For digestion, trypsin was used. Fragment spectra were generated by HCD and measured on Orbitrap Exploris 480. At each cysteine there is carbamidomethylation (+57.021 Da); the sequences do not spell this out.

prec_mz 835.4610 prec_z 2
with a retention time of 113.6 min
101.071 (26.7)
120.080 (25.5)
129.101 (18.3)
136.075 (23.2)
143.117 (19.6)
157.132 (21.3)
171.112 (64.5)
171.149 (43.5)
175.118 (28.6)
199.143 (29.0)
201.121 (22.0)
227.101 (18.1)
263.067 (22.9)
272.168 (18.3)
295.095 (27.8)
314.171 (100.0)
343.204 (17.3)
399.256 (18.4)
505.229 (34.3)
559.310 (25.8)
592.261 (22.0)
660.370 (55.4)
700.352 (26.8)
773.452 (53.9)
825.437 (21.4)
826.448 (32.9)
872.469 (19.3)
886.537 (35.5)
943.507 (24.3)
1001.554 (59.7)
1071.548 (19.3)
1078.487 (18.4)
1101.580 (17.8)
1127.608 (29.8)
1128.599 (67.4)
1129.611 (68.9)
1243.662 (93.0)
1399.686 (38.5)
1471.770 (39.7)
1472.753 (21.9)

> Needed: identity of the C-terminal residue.
Arginine (R).

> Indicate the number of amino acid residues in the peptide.
15 residues.

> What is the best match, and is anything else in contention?
1. VVDINQDLLTGDVLR, 0.99

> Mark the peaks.
101.071	immonium Q
171.149	a2
175.118	y1
199.143	b2
314.171	b3
559.310	y5
660.370	y6
773.452	y7
826.448	parent-H2O++
886.537	y8
1001.554	y9
1129.611	y10
1243.662	y11
1471.770	y13

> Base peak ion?
Assignment for m/z 314.171: b3, i.e. the first 3 residues (VVD), charge 1+.

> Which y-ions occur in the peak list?
y1, y5, y6, y7, y8, y9, y10, y11 and y13.